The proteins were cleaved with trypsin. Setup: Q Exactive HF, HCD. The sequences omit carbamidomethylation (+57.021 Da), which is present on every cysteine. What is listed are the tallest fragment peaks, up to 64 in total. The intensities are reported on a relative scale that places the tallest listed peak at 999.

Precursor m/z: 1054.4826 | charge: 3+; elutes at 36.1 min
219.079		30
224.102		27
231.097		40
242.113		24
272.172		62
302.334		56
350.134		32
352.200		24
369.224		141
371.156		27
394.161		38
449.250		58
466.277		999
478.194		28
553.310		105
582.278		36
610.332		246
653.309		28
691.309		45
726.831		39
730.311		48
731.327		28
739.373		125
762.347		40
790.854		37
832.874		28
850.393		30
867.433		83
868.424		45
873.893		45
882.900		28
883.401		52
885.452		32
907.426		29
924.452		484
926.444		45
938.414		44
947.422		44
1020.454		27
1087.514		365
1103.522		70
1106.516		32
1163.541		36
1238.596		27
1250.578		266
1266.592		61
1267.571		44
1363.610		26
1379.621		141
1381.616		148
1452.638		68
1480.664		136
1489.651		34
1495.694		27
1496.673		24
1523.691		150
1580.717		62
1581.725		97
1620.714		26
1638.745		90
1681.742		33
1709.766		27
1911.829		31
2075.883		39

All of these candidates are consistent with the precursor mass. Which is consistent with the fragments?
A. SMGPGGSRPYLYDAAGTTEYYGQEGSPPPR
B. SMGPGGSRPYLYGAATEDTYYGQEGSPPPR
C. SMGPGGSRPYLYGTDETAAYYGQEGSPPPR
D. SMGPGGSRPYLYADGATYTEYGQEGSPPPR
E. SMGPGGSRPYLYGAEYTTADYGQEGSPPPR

Answer: A (SMGPGGSRPYLYDAAGTTEYYGQEGSPPPR). Ion types: b and y; matched: 28 for A, 14 for B, 14 for C, 20 for D and 15 for E.

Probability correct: 99%
Peak identities: 219.079 -> b2; 224.102 -> internal GSP-H2O; 231.097 -> internal TE; 242.113 -> internal GSP; 272.172 -> y2; 350.134 -> internal YDA; 352.200 -> y3-NH3; 369.224 -> y3; 371.156 -> internal EGSP; 394.161 -> internal TEY; 449.250 -> y4-NH3; 466.277 -> y4; 478.194 -> internal YGQE; 553.310 -> y5; 610.332 -> y6; 691.309 -> b13++; 726.831 -> b14++; 739.373 -> y7; 762.347 -> b15++; 790.854 -> b16++; 832.874 -> b17-NH3++; 850.393 -> y8-NH3; 867.433 -> y8; 882.900 -> b18-H2O++; 883.401 -> b18-NH3++; 907.426 -> y9-NH3; 924.452 -> y9; 947.422 -> b19-H2O++; 1087.514 -> y10; 1103.522 -> b11; 1238.596 -> a12; 1250.578 -> y11; 1266.592 -> b12; 1363.610 -> b13-H2O; 1379.621 -> y12; 1381.616 -> b13; 1452.638 -> b14; 1480.664 -> y13; 1495.694 -> a15; 1523.691 -> b15; 1580.717 -> b16; 1581.725 -> y14; 1620.714 -> y15-H2O; 1638.745 -> y15; 1681.742 -> b17; 1709.766 -> y16; 1911.829 -> b19